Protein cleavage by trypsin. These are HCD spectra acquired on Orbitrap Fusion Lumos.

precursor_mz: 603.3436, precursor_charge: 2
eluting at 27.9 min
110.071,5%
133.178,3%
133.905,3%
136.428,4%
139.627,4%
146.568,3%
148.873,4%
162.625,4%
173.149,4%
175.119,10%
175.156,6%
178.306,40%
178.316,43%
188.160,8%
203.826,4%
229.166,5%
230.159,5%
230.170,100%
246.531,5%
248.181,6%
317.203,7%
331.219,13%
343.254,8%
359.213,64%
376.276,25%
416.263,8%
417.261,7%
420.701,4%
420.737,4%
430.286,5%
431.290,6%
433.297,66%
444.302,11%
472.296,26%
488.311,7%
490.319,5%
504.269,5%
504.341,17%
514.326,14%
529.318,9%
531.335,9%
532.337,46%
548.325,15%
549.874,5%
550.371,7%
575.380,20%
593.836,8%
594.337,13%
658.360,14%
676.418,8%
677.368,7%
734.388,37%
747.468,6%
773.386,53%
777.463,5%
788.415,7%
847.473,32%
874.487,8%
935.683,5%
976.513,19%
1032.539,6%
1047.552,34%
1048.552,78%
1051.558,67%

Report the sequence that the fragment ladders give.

The precursor appears at m/z 603.3436 with charge 2+; its neutral mass is 1204.673 Da.

Beginning at water plus a proton (19.018), read the y ions from the C-terminus:
y1 376.276: +357.258 = K(+229.16)
y2 433.297: +57.021 = G
y3 548.325: +115.028 = D
y4 677.368: +129.043 = E
y5 734.388: +57.020 = G
y6 847.473: +113.085 = L/I
How far from the last y ion to MH+? 358.21 = E with the terminal +229.16

The b-ion series, read from the N-terminus, with a start of 1.007 (one proton):
b1 359.213: +358.206 = E with the terminal +229.16
b2 472.296: +113.083 = L/I
b3 529.318: +57.022 = G
b4 658.360: +129.042 = E
b5 773.386: +115.026 = D
Delta (MH+ - H2O - last b): 414.28 = a gap that fits G + K(+229.16) (order open)

The peptide that matches is [TMT6plex]-EIGEDGK[TMT6plex], with a calculated mass of 1204.671 Da. The steps do not tell L from I, so the letters chosen there are not shown by the ladders.

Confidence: secure, 99%
Matched peaks: {"230.170": "cleaved tag", "433.297": "y2", "359.213": "b1", "773.386": "b5", "734.388": "y5", "847.473": "y6", "472.296": "b2", "376.276": "y1", "548.325": "y3", "658.360": "b4", "331.219": "a1", "594.337": "precursor-H2O++", "444.302": "a2", "529.318": "b3", "677.368": "y4"}